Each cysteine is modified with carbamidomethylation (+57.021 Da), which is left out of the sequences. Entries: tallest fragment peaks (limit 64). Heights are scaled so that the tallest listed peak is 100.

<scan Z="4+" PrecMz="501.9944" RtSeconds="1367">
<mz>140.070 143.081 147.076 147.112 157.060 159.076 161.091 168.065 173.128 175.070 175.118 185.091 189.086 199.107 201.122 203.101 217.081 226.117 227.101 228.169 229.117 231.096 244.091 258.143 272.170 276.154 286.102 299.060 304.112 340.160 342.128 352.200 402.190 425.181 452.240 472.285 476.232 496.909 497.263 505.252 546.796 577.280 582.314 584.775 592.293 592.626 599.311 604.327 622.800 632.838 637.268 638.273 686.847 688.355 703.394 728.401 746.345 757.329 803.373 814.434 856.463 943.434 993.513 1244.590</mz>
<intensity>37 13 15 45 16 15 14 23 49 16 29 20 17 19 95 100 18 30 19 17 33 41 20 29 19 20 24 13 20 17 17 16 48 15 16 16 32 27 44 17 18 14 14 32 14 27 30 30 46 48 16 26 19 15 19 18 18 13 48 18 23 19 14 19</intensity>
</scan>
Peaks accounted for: 147.112 is y1, 276.154 is y2, 203.101 is y3²⁺, 476.232 is y4, 604.327 is y5, 703.394 is y6, 352.200 is y6²⁺, 452.240 is y8²⁺, 1244.590 is y11, 622.800 is y11²⁺, 686.847 is y12²⁺, 592.293 is y16³⁺, 231.096 is b2, 258.143 is y2-H2O, 814.434 is y7-H2O, 286.102 is int. ESS-H2O, 304.112 is int. ESS, 342.128 is int. PED, 592.626 is y16³⁺ M+1
Rank 1: TESSEVKPEDAEVKAEEK [0.99]
Modified residues: none | Chemical formula: C83H137N21O36 | Theoretical neutral mass: 2003.9535 Da | Precursor mass error: -2.5 ppm | From protein: Chromodomain helicase DNA binding protein 4a (CHD4, A0A671W9K3) | Residues: 1668-1685 | Organism: Sparus aurata | Observed mass: 2003.948 Da | Stretches of unproven order: T1-E2, S3-V6, P8-D10, A11-E12

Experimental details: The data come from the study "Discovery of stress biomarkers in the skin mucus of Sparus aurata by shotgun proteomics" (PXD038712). Organism(s): Sparus aurata. Sample details: material: skin mucus; treatment: hypoxia. Digestion of the proteins employed trypsin. Recorded on Q Exactive.